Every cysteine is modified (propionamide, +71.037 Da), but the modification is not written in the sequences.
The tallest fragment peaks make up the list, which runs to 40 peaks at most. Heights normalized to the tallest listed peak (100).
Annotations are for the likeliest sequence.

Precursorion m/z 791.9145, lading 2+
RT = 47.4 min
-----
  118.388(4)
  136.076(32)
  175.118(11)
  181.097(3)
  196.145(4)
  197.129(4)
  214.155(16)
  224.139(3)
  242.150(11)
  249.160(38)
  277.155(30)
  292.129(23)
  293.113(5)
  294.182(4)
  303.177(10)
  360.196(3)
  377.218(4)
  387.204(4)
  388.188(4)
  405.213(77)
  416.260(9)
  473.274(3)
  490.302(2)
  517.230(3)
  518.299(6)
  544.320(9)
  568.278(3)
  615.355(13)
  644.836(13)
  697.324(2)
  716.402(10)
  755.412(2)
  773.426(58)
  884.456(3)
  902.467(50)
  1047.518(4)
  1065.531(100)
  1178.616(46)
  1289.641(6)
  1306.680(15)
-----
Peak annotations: 136.076 = immonium Y, 175.118 = y1, 214.155 = int(QI-CO), 242.150 = int(QI), 249.160 = a2, 277.155 = b2, 292.129 = int(YQ), 293.113 = int(YE), 303.177 = y2, 377.218 = a3, 387.204 = b3-H2O, 388.188 = b3-NH3, 405.213 = b3, 416.260 = y3, 490.302 = a4, 518.299 = b4, 544.320 = y4, 568.278 = int(YQIY), 615.355 = y5, 644.836 = y11-H2O^2, 716.402 = y6, 755.412 = y7-H2O, 773.426 = y7, 884.456 = y8-H2O, 902.467 = y8, 1047.518 = y9-H2O, 1065.531 = y9, 1178.616 = y10, 1289.641 = y11-NH3, 1306.680 = y11
Assignment: IYQIYEGTAQIQR (firm, 99%)
PTMs: none | Calculated mass: 1581.8151 Da | Error: -0.4 ppm | Intensity explained: 95% | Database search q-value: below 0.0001 | Taxon: Bos taurus | Measured neutral mass: 1581.814 Da | Residues whose order the peaks leave open: I1-Y2

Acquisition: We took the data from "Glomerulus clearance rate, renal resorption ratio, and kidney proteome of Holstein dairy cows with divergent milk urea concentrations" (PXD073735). The sample comes from Bos taurus. Recorded for this sample: strain: German Holstein; material: kidney cortex and medulla; medium: total mixed ration, 15% crude protein. Cleaved with trypsin. Acquisition instrument: Q Exactive HF.